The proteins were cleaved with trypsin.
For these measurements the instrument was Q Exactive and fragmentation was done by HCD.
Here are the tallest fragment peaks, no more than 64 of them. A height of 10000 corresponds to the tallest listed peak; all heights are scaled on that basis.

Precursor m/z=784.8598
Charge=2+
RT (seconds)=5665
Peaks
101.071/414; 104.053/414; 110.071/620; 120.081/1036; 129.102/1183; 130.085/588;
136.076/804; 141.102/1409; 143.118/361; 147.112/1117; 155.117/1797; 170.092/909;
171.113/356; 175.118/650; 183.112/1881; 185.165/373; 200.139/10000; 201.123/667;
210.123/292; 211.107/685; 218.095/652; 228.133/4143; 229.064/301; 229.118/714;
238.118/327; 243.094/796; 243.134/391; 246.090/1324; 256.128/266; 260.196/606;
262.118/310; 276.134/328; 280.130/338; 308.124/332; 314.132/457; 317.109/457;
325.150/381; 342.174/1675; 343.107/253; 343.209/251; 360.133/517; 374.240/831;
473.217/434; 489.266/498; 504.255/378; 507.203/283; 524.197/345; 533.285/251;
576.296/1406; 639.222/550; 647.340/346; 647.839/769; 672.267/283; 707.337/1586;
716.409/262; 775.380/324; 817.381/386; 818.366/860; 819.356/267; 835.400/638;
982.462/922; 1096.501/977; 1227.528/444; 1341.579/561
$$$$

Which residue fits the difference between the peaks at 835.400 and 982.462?
The step is 147.062; phenylalanine (F) has residue mass 147.068 and matches it.

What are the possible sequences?
NINMNFQMSDNLK
Estimated confidence: high

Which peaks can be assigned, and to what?
200.139: a2, 228.133: b2, 342.174: b3, 707.337: y6, 576.296: y5, 246.090: internal-NM, 129.102: y1-H2O, 147.112: y1, 120.081: imm(F), 1096.501: y9, 982.462: y8, 818.366: y7-NH3, 374.240: y3, 211.107: b2-NH3, 218.095: internal-NM-CO, 835.400: y7, 260.196: y2, 130.085: y1-NH3, 1341.579: y11, 360.133: internal-NMN, 489.266: y4, 317.109: internal-SDN, 1227.528: y10, 473.217: b4, 104.053: imm(M), 101.071: imm(Q), 817.381: y7-H2O, 325.150: b3-NH3, 276.134: internal-FQ, 262.118: internal-NF, 210.123: b2-H2O, 507.203: internal-NMNF

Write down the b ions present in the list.
b2, b3 and b4.

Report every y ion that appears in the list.
y1, y2, y3, y4, y5, y6, y7, y8, y9, y10 and y11.

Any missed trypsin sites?
Count: 0.

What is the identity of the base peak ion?
m/z 200.139 is a2: the first 2 residues (NI), charge 1+, minus CO.